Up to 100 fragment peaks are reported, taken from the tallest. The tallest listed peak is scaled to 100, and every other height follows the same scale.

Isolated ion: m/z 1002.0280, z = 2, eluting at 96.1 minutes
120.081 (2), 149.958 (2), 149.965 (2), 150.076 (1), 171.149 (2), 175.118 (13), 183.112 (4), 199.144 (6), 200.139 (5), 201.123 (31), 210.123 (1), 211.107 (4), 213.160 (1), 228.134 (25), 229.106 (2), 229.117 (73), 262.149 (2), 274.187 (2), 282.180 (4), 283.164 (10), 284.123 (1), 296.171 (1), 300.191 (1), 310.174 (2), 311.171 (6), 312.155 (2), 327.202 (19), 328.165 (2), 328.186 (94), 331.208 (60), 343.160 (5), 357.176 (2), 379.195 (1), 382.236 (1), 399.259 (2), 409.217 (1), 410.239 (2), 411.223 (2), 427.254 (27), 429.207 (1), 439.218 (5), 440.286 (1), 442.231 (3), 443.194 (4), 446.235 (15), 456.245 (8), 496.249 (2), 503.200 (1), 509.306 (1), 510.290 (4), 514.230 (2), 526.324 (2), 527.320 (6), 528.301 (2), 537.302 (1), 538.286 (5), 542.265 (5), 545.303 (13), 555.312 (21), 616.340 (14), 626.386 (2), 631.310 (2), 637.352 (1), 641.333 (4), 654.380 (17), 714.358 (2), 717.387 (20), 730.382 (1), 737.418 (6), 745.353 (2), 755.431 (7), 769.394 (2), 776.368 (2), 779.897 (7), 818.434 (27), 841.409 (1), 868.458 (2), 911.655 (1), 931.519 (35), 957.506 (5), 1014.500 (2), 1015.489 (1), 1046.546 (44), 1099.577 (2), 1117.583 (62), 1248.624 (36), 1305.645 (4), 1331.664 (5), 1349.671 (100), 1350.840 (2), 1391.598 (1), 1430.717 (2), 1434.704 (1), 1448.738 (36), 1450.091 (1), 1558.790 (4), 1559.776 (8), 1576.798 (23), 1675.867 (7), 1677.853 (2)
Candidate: DLVVQVTMADLTTAVDGVR (secure, 99%)
Chemical formula: C85H147N23O30S
Calculated mass: 2002.0405 Da
Precursor error: +0.5 ppm
Explained intensity: 88%
Bond coverage: 17 of 18
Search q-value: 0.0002
Protein: AAA family ATPase (THSYN_11765, A0A2K8U7N7)
Position in protein: 693-711
Taxon: Candidatus Thiodictyon
Precursor neutral mass: 2002.041 Da
Stretches of unproven order: D1-L2
Peaks accounted for: 171.149 = VV-CO internal; 175.118 = y1; 199.144 = VV internal; 200.139 = VQ-CO internal; 201.123 = a2; 211.107 = b2-H2O; 213.160 = LV internal; 228.134 = VQ internal; 229.117 = b2; 274.187 = y2; 300.191 = a3; 310.174 = b3-H2O; 327.202 = VVQ internal; 328.186 = b3; 331.208 = y3; 343.160 = AVDG internal; 399.259 = a4; 427.254 = b4; 429.207 = y4-NH3; 440.286 = LVVQ internal; 446.235 = y4; 527.320 = a5; 537.302 = b5-H2O; 538.286 = b5-NH3; 545.303 = y5; 555.312 = b5; 616.340 = y6; 626.386 = a6; 637.352 = b6-NH3; 654.380 = b6; 717.387 = y7; 737.418 = b7-H2O; 755.431 = b7; 779.897 = y15-H2O²⁺; 818.434 = y8; 868.458 = b8-H2O; 931.519 = y9; 957.506 = b9; 1046.546 = y10; 1099.577 = y11-H2O; 1117.583 = y11; 1248.624 = y12; 1331.664 = y13-H2O; 1349.671 = y13; 1430.717 = y14-H2O; 1448.738 = y14; 1558.790 = y15-H2O; 1559.776 = y15-NH3; 1576.798 = y15; 1675.867 = y16
Another precursor seems to contribute: AETLAEQSEFFSFGTNDLTQAAFSFSR, charge 3, m/z 1001.13; its peaks: 262.149 = y2; 409.217 = y3; 496.249 = y4; 714.358 = y6; 1014.500 = y9

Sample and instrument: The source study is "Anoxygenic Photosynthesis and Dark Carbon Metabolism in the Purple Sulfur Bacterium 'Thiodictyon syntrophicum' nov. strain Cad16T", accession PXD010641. Origin (species): Candidatus Thiodictyon syntrophicum str. Cad16. Experimental condition: strain: Cad16T; genome: GCA_002813775.1; material: cells from in situ dialysis bag culture; medium: autotrophic Pfennig's medium II; setting: Lake Cadagno chemocline, in situ. Cleaved with trypsin. Instrument = Q Exactive; fragmentation = HCD.